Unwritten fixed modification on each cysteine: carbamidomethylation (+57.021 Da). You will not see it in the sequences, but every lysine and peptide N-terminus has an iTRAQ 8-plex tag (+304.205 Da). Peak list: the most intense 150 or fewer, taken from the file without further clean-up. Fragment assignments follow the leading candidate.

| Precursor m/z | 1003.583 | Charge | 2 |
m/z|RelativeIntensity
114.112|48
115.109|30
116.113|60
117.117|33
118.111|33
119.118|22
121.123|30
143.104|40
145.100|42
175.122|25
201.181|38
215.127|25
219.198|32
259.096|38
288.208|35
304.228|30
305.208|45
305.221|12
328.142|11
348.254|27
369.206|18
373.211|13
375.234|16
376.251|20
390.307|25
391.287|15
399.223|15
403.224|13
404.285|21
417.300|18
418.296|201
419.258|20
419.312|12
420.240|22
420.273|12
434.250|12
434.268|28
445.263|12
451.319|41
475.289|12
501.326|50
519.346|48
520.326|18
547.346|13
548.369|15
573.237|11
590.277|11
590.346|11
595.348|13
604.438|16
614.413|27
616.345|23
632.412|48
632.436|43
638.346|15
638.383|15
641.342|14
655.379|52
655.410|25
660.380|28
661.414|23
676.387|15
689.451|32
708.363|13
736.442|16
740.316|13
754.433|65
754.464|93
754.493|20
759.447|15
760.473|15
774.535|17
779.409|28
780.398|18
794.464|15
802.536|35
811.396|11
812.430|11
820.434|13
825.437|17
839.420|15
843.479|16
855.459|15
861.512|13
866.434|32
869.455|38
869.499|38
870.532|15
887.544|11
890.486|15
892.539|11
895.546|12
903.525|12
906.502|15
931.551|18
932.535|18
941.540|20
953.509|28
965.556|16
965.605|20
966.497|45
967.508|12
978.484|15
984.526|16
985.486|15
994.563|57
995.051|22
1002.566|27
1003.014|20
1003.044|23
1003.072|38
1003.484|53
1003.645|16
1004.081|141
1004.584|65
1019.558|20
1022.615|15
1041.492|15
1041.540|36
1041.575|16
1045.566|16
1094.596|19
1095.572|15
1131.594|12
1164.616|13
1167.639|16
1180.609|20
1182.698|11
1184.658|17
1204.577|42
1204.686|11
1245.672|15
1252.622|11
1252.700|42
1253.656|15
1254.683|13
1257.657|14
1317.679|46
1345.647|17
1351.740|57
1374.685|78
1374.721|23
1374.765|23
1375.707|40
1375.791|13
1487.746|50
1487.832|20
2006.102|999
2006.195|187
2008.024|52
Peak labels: 114.11 = tag reporter, 115.11 = tag reporter, 116.11 = tag reporter, 117.12 = tag reporter, 118.11 = tag reporter, 119.12 = tag reporter, 121.12 = tag reporter, 175.12 = y1+, 390.31 = a1+, 418.30 = b1+, 501.33 = b2-H2O+, 519.35 = b2+, 604.44 = a3+, 614.41 = b3-H2O+, 632.44 = b3+, 655.38 = y6+, 689.45 = b4+, 754.46 = y7+, 774.54 = a5+, 802.54 = b5+, 869.50 = y8+, 965.61 = b6+, 966.50 = y9-H2O+, 967.51 = y9-H2O+ isotope, 984.53 = y9+, 994.56 = p-H2O++, 995.05 = p-NH3++, 1022.62 = b7+, 1041.54 = y10+, 1204.58 = y11+, 1252.70 = b9+, 1317.68 = y12+, 1351.74 = b10+, 1374.69 = y13+
First choice: ITIGLYGDDVPIGVNR (confidence 99%)
PTMs: only the fixed ones; Formula: C83[13C]7H148N23[15N]O27; Monoisotopic mass: 2005.1151 Da; Backbone bonds with an ion: 11 of 15

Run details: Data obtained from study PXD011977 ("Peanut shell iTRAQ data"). The sample was taken from Arachis hypogaea. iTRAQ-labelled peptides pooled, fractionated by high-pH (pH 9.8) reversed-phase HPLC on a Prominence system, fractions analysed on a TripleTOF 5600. The sample: run type: fraction series; material: shell; extract: high-pH reversed-phase peptide fraction; itraq channels: mixed treatment conditions. Proteolytic enzyme: trypsin. Data acquired on TripleTOF 5600.